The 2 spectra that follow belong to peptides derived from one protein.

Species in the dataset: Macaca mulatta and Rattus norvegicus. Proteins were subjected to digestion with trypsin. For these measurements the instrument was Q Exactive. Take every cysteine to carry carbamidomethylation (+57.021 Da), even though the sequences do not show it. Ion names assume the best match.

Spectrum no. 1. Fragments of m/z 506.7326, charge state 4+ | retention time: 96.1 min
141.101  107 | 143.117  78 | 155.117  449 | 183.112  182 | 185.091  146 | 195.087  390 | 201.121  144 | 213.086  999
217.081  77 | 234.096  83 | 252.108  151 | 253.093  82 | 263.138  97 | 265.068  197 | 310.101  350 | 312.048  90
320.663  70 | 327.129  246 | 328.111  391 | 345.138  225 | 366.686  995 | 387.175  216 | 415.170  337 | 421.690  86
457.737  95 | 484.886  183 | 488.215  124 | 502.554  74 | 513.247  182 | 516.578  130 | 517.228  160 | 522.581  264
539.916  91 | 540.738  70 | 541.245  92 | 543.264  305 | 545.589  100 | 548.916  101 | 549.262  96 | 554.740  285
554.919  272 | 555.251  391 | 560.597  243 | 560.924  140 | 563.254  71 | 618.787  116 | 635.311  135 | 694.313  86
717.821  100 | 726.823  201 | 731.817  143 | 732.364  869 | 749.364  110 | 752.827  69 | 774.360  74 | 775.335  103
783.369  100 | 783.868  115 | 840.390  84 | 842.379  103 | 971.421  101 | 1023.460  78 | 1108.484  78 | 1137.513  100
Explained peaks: 345.138 = y3 +PDN, 195.087 = b2 +HG, 252.108 = b3 +G, 415.170 = b4 +Y, 543.264 = b5 +K, 320.663 = b6^2 +P, 842.379 = b8 +SD, 421.690 = b8^2, 971.421 = b9 +E, 1108.484 = b10 +H, 554.740 = b10^2, 618.787 = b11^2 +K, 726.823 = b13^2 +TD, 484.886 = b13^3, 783.369 = b14^2 +L, 522.581 = b14^3, 840.390 = b15^2 +N, 560.597 = b15^3, 327.129 = y3-H2O, 328.111 = y3-NH3, 234.096 = b3-H2O, 717.821 = b13-H2O^2, 774.360 = b14-H2O^2, 387.175 = a4, 694.313 = internal PSDEHK, 783.868 = b14^2 M+1
Best candidate: HGGYKPSDEHKTDLNPDN
Reliability: 99%

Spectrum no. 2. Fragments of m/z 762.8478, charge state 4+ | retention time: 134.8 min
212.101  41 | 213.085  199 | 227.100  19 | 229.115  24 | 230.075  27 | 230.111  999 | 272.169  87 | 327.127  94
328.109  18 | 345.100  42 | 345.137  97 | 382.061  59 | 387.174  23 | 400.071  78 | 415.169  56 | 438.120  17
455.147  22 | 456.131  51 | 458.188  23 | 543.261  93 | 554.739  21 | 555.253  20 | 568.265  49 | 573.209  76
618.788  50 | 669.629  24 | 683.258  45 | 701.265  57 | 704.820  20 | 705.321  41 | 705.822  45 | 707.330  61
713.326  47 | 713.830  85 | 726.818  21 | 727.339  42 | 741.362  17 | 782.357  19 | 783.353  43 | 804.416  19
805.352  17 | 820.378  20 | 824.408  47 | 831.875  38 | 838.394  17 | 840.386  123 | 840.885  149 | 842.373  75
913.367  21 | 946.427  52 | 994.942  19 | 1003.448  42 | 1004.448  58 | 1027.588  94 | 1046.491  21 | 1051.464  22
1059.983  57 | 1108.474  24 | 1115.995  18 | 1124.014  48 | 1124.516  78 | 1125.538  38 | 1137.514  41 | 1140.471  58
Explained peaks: 230.111 = y2 +PN, 345.137 = y3 +D, 415.169 = b4, 543.261 = b5 +K, 727.339 = b7 +PS, 842.373 = b8 +D, 1108.474 = b10 +EH, 554.739 = b10^2, 618.788 = b11^2 +K, 726.818 = b13^2 +TD, 783.353 = b14^2 +L, 840.386 = b15^2 +N, 946.427 = b17^2 +PD, 1003.448 = b18^2 +N, 1059.983 = b19^2 +L, 1124.014 = b20^2 +Q, 212.101 = y2-H2O, 213.085 = y2-NH3, 327.127 = y3-H2O, 328.109 = y3-NH3, 1140.471 = y11-NH3, 831.875 = b15-NH3^2, 994.942 = b18-NH3^2, 1051.464 = b19-NH3^2, 387.174 = a4, 229.115 = internal DL, 230.075 = internal DN, 345.100 = internal GGDD, 568.265 = internal PDNLQ, 840.885 = b15^2 M+1, 1124.516 = b20^2 M+1
Best candidate: HGGYKPSDEHKTDLNPDNLQGGDDLDPN
Reliability: 99%

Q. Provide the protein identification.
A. Creatine kinase B-type (CKB, A0A5F8ARU4, Macaca mulatta).

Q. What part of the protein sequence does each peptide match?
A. HGGYKPSDEHKTDLNPDN (97-114), HGGYKPSDEHKTDLNPDNLQGGDDLDPN (97-124).

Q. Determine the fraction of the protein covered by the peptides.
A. Together they cover 28 out of 458 residues (6%).